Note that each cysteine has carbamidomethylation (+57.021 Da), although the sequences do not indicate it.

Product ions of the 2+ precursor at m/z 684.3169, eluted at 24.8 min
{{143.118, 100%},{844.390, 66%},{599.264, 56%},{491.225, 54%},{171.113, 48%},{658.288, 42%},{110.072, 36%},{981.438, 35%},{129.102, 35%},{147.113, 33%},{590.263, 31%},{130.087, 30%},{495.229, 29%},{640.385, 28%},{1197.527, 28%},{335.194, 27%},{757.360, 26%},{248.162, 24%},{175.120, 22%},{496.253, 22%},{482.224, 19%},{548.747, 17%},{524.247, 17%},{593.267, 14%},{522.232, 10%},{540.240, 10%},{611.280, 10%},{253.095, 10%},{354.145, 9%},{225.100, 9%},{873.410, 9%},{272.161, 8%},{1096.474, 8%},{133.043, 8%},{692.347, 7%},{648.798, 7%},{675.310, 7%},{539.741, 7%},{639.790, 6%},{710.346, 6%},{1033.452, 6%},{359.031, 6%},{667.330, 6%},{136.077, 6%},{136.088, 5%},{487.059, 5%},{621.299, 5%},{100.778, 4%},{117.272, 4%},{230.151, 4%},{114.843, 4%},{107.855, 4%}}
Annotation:
| m/z | ion |
|---|---|
| 147.113 | y1 +K |
| 248.162 | y2 +T |
| 335.194 | y3 +S |
| 495.229 | y4 +C |
| 658.288 | y5 +Y |
| 757.360 | y6 +V |
| 844.390 | y7 +S |
| 981.438 | y8 +H |
| 491.225 | y8(2+) |
| 1096.474 | y9 +N(+0.98) |
| 548.747 | y9(2+) |
| 1197.527 | y10 +T |
| 599.264 | y10(2+) |
| 648.798 | y11(2+) +V |
| 171.113 | b2 +AV |
| 272.161 | b3 +T |
| 524.247 | b5 +N(+0.98)H |
| 611.280 | b6 +S |
| 710.346 | b7 +V |
| 873.410 | b8 +Y |
| 1033.452 | b9 +C |
| 129.102 | y1-18 |
| 130.087 | y1-17 |
| 230.151 | y2-18 |
| 482.224 | y8-18(2+) |
| 539.741 | y9-18(2+) |
| 590.263 | y10-18(2+) |
| 639.790 | y11-18(2+) |
| 593.267 | b6-18 |
| 692.347 | b7-18 |
| 143.118 | a2 |
| 496.253 | a5 |
| 675.310 | prec-18(2+) |
| 225.100 | internal HS |
| 253.095 | internal N(+0.98)H |
| 354.145 | internal TN(+0.98)H |
| 110.072 | imm H |
| 133.043 | imm C(cam) |
| 136.077 | imm Y |
Call: AVTN(+0.98)HSVYCSTK
Posterior probability: 0.99
Alternative assignments: none found
Modified residues: deamidation on N4 | Formula: C57H90N16O21S | Calculated monoisotopic mass: 1366.6187 Da | Error: +0.4 ppm | Intensity explained: 89% | Bonds covered: 11 of 11 | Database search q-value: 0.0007 | Protein match: L-xylulose reductase (DCXR, Q7Z4W1) | Protein positions: 142-153 | Taxon: Homo sapiens | Precursor neutral mass: 1366.619 Da | Residues the ladder does not order: none

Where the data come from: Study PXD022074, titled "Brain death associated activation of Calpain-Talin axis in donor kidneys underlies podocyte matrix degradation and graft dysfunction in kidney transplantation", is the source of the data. Origin (species): Homo sapiens. Sample details: run type: fraction series; material: kidney cortex biopsy, pooled; fraction: gel slice 19. Enzyme used for proteolysis: trypsin. Measured on Q Exactive HF.